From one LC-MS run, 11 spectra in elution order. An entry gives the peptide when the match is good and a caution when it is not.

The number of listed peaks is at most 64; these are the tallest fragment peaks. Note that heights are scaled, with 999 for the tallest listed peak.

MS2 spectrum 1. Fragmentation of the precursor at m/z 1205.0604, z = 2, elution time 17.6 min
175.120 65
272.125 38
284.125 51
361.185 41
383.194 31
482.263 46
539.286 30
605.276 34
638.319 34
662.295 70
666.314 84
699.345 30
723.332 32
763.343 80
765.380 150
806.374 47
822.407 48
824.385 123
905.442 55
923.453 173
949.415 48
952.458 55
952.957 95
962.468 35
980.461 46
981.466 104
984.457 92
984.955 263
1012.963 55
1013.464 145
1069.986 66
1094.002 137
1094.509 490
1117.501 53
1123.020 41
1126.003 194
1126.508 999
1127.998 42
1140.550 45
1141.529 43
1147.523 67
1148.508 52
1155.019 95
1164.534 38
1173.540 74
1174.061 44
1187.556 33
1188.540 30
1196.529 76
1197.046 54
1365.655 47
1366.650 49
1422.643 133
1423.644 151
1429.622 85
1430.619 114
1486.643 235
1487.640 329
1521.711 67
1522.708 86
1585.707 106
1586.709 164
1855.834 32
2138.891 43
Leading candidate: TGP[Oxidation]P[Oxidation]GP[Oxidation]P[Oxidation]GVVGPQGPTGETGPM[Oxidation]GER
Estimated probability: 50%
Also possible: TGP[Oxidation]P[Oxidation]GP[Oxidation]P[Oxidation]GVVGPQGPTGETGP[Oxidation]MGER - 20%
The peaks do not settle the modification site.
Precursor neutral mass: 2408.106 Da
Matched peaks, assuming the first:
y1: 175.120
y3: 361.185
y5: 605.276
y6: 662.295
y7: 763.343
y9: 949.415
y11: 1147.523
y14: 1429.622
y15: 1486.643
y16: 1585.707
y20²⁺: 984.457
y21²⁺: 1012.963
y23²⁺: 1126.003
b3: 272.125
b9: 824.385
b10: 923.453
b11: 980.461
y7-CH4SO: 699.345
y20-CH4SO²⁺: 952.458
y23-NH3²⁺: 1117.501
b9-H2O: 806.374
b10-H2O: 905.442
b11-H2O: 962.468
b13-H2O: 1187.556
b13-NH3: 1188.540
parent-NH3²⁺: 1196.529
internal-GP[Oxidation]P[Oxidation]: 284.125
internal-P[Oxidation]P[Oxidation]GV: 383.194
internal-P[Oxidation]P[Oxidation]GVV: 482.263
internal-P[Oxidation]P[Oxidation]GVVG: 539.286
y20-CH4SO²⁺ M+1: 952.957
y14 M+1: 1430.619
y15 M+1: 1487.640
y16 M+1: 1586.709

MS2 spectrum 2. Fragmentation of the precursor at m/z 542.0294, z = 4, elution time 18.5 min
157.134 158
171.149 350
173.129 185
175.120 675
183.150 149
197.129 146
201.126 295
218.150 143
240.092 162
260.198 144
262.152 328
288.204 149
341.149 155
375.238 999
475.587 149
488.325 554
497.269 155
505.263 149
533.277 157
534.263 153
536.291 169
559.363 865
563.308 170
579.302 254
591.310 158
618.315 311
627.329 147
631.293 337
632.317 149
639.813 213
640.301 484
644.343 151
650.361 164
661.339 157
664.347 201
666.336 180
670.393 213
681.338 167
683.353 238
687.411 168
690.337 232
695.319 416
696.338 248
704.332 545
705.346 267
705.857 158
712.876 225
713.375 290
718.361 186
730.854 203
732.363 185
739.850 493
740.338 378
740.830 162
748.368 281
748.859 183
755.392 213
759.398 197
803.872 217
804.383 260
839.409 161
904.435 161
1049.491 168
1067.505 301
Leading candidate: EAEK[Methyl]LESEHPDQAQAILSR
Estimated probability: 35%
Also possible: E[Methyl]AEKLESEHPDQAQAILSR - 15%; EAEKLESE[Methyl]HPDQAQAILSR - 15%; EAEKLE[Methyl]SEHPDQAQAILSR - 15%
The peaks do not settle the modification site.
Precursor neutral mass: 2164.088 Da
Matched peaks, assuming the first:
y1: 175.120
y2: 262.152
y3: 375.238
y4: 488.325
y5: 559.363
y6: 687.411
b9: 1067.505
b9²⁺: 534.263
b11²⁺: 640.301
b12²⁺: 704.332
b13²⁺: 739.850
b14²⁺: 803.872
b15²⁺: 839.409
b18³⁺: 664.347
y6-NH3: 670.393
b9-H2O: 1049.491
b11-H2O²⁺: 631.293
b12-H2O²⁺: 695.319
b13-H2O²⁺: 730.854
internal-LS-CO: 173.129
internal-LS: 201.126
internal-PDQ: 341.149

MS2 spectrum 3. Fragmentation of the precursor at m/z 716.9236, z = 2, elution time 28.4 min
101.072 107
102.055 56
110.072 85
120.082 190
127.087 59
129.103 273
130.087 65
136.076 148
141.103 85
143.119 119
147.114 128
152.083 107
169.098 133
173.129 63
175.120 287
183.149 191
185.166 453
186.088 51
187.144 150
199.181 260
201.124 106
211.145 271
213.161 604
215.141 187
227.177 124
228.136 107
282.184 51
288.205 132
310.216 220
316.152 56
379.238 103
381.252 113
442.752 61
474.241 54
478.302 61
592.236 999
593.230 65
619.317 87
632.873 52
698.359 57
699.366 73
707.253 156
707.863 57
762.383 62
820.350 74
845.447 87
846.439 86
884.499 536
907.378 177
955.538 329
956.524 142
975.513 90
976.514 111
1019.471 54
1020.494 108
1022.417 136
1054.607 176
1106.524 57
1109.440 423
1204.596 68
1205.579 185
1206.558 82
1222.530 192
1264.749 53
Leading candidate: PAPLVAPGNQVTLR
Estimated probability: 85%
Molecular formula: C64H109N19O18; Precursor neutral mass: 1431.833 Da
Matched peaks:
y1: 175.120
y2: 288.205
y8: 884.499
y8²⁺: 442.752
y9: 955.538
y10: 1054.607
y12: 1264.749
y12²⁺: 632.873
b2: 169.098
b4: 379.238
b5: 478.302
a2: 141.103
Imm-Q: 101.072

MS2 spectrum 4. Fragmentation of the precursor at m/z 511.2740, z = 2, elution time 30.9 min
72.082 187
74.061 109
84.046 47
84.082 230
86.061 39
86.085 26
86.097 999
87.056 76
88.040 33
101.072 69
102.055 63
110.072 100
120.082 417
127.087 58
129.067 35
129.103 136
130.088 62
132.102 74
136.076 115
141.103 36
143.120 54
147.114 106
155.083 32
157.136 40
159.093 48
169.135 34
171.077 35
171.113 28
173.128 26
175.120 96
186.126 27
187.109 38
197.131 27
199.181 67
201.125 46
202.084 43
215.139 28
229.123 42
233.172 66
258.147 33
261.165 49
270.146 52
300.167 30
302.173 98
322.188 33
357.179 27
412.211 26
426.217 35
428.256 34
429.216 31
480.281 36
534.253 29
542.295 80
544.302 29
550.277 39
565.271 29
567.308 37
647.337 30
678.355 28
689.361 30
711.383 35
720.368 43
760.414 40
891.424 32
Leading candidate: [Carbamidomethyl]-KNELFSNL
Estimated probability: 35%
Precursor neutral mass: 1020.533 Da
Matched peaks:
y1: 132.102
b1: 186.126
b2: 300.167
b3: 429.216
b4: 542.295
b5: 689.361
internal-NEL: 357.179
Imm-E-H2O: 84.046
Imm-K-NH3: 84.082
Imm-L/I: 86.097
Imm-N: 87.056
Imm-E: 102.055
Imm-F: 120.082

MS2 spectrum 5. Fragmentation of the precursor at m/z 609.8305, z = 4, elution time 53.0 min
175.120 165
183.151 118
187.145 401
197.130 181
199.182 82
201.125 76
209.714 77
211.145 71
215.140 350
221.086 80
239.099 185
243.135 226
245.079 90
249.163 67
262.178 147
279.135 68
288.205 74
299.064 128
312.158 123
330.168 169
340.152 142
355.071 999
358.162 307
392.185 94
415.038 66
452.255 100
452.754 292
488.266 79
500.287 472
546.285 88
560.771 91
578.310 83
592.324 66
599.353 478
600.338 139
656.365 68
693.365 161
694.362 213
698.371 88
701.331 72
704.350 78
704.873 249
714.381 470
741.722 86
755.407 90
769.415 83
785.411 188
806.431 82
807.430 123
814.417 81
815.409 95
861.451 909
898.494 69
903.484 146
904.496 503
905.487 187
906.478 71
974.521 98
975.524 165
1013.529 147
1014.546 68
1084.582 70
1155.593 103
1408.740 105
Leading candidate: LTLYDIAHTPGVAADLSHIETKA
Estimated probability: 90%
Molecular formula: C109H174N28O35; Precursor neutral mass: 2435.293 Da
Matched peaks:
y6: 698.371
y7: 785.411
y8: 898.494
y9: 1013.529
y10: 1084.582
y11: 1155.593
y11²⁺: 578.310
y14: 1408.740
y14²⁺: 704.873
y15²⁺: 755.407
b2: 215.140
y2-NH3: 201.125
y16-NH3²⁺: 815.409
b2-H2O: 197.130
a2: 187.145

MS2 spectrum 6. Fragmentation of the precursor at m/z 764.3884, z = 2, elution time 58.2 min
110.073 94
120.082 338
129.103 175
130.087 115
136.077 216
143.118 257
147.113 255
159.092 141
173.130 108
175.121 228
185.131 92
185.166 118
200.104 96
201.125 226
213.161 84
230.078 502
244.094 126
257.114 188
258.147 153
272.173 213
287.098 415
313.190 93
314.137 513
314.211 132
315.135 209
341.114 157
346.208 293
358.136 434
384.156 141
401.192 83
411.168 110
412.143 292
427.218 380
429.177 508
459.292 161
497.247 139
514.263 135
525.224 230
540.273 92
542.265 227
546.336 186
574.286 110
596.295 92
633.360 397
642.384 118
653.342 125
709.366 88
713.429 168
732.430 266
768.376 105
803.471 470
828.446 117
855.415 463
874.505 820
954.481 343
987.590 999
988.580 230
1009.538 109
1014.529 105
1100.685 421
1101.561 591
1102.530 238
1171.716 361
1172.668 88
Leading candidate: [Formyl]-LDGLFVSDLNGGHR
Estimated probability: 85%
Molecular formula: C66H102N20O22; Precursor neutral mass: 1526.762 Da
Matched peaks:
y1: 175.121
y5: 540.273
y6: 653.342
y7: 768.376
y8: 855.415
y9: 954.481
y10: 1101.561
b2: 257.114
b3: 314.137
b4: 427.218
b5: 574.286
b10: 1102.530
y10-H2O²⁺: 542.265
Imm-H: 110.073
Imm-F: 120.082

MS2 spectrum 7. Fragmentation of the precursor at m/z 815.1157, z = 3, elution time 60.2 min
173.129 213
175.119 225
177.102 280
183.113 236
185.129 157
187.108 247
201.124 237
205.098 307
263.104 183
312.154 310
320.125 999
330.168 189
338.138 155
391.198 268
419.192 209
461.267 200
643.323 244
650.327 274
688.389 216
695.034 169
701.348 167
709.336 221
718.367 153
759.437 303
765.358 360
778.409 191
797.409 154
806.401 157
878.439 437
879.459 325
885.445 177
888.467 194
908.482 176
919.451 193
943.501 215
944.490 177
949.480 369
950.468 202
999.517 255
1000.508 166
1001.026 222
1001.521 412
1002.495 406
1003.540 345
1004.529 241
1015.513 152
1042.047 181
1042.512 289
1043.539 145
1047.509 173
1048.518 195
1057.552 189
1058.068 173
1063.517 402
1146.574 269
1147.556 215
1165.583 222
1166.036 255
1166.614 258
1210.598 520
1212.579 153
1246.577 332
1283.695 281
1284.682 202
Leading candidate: ISELDAFLK[Methyl]EPALNEANLSNLK
Estimated probability: 15%
Also possible: ISELD[Methyl]AFLKEPALNEANLSNLK - 15%; ISELDAFLKE[Methyl]PALNEANLSNLK - 5%
The peaks do not settle the modification site.
Precursor neutral mass: 2442.325 Da
Matched peaks, assuming the first:
y4: 461.267
y6: 688.389
y7: 759.437
y8: 888.467
y9: 1002.495
y12: 1283.695
y17²⁺: 943.501
y18²⁺: 1001.026
y19²⁺: 1057.552
y21²⁺: 1165.583
b2: 201.124
b3: 330.168
b14²⁺: 778.409
b16²⁺: 878.439
b2-H2O: 183.113
b3-H2O: 312.154
a2: 173.129
y18²⁺ M+1: 1001.521

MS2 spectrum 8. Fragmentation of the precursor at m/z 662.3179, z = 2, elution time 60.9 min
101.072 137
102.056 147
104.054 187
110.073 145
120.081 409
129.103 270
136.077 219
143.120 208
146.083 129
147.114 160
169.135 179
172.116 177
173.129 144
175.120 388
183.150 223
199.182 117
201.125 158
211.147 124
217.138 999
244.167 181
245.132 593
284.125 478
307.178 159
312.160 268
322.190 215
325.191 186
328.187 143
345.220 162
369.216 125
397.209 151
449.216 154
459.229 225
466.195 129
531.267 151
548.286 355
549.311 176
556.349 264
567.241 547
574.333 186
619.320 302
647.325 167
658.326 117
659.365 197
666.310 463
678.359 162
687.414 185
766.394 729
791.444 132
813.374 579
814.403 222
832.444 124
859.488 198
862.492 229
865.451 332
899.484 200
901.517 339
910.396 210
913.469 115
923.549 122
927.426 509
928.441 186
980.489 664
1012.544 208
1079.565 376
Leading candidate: [Formyl]-TGPLNFVTC[Carbamidomethyl]MR
Estimated probability: 85%
Molecular formula: C56H90N16O17S2; Precursor neutral mass: 1322.621 Da
Matched peaks:
y1: 175.120
y3: 466.195
y4: 567.241
y5: 666.310
y6: 813.374
y7: 927.426
b3: 284.125
b4: 397.209
b6: 658.326
y7-NH3: 910.396
a1: 102.056
a4: 369.216
internal-PLN: 325.191
Imm-M: 104.054
Imm-F: 120.081

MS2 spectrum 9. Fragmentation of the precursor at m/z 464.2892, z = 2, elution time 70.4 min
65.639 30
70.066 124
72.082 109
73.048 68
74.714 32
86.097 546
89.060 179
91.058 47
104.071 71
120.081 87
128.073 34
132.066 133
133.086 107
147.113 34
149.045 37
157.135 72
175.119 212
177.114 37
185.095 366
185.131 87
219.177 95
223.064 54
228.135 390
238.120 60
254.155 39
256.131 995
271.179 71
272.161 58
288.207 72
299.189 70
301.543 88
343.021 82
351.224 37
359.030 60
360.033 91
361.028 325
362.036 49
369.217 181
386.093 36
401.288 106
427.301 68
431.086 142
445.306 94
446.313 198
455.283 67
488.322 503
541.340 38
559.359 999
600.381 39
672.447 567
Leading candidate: [Formyl]-VGALASLIR
Estimated probability: 90%
Molecular formula: C41H74N12O12; Precursor neutral mass: 926.564 Da
Matched peaks:
y1: 175.119
y2: 288.207
y3: 401.288
y4: 488.322
y5: 559.359
y6: 672.447
b1: 128.073
b2: 185.095
b3: 256.131
b4: 369.217
y2-NH3: 271.179
y5-H2O: 541.340
b3-H2O: 238.120
a3: 228.135
parent-H2O²⁺: 455.283
internal-AL-CO: 157.135
internal-AL: 185.131
internal-LAS: 272.161
Imm-V: 72.082
Imm-L/I: 86.097

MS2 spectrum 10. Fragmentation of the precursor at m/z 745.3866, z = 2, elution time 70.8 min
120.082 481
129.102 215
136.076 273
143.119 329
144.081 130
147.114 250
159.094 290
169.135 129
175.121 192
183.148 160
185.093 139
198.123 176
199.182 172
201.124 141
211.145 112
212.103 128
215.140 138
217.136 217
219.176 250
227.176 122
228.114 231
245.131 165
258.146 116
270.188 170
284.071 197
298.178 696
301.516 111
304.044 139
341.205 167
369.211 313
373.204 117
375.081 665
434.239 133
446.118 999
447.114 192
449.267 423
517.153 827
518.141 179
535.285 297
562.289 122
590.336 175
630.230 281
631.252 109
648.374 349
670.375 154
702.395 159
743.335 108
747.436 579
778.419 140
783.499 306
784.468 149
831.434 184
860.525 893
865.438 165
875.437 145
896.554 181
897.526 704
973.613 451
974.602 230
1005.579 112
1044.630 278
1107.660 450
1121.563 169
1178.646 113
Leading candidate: C[Pyro-carbamidomethyl]C[Carbamidomethyl]AAAIIVLTTTGR
Estimated probability: 90%
Precursor neutral mass: 1488.759 Da
Matched peaks:
y1: 175.121
y4: 434.239
y5: 535.285
y6: 648.374
y7: 747.436
y8: 860.525
y9: 973.613
y10: 1044.630
b2: 304.044
b3: 375.081
b4: 446.118
b5: 517.153
b6: 630.230
b7: 743.335

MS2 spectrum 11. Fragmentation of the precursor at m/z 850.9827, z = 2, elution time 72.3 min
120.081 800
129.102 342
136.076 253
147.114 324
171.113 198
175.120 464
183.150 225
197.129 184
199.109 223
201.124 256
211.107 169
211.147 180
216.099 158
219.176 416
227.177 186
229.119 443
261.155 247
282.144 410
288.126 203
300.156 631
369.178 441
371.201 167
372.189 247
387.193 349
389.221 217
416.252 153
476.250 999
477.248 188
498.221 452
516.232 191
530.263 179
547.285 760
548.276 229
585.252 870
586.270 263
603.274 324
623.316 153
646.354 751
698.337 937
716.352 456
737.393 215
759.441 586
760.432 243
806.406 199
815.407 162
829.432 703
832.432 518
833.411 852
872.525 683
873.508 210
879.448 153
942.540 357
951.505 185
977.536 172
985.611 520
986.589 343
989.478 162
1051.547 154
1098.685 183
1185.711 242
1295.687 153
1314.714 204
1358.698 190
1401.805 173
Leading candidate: [Formyl]-VTASESLLLLVASQNK
Estimated probability: 90%
Molecular formula: C74H129N19O26; Precursor neutral mass: 1699.951 Da
Matched peaks:
y1: 147.114
y2: 261.155
y3: 389.221
y4: 476.250
y5: 547.285
y6: 646.354
y7: 759.441
y8: 872.525
y9: 985.611
y10: 1098.685
y11: 1185.711
y13: 1401.805
b2: 229.119
b3: 300.156
b4: 387.193
b5: 516.232
b6: 603.274
b7: 716.352
b8: 829.432
y1-H2O: 129.102
y3-NH3: 372.189
y5-NH3: 530.263
b2-H2O: 211.107
b3-H2O: 282.144
b4-H2O: 369.178
b5-H2O: 498.221
b6-H2O: 585.252
b7-H2O: 698.337
a2: 201.124
internal-VA: 171.113
internal-SQ: 216.099
internal-LL: 227.177

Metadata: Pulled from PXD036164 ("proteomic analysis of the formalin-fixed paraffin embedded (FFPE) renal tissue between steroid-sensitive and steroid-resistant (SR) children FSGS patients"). Taxon: Homo sapiens. Sample details: material: kidney biopsy, formalin-fixed paraffin-embedded; clinical group: focal segmental glomerulosclerosis (children). Protein cleavage by trypsin. Fragmentation was carried out by HCD, with Q Exactive HF as the instrument.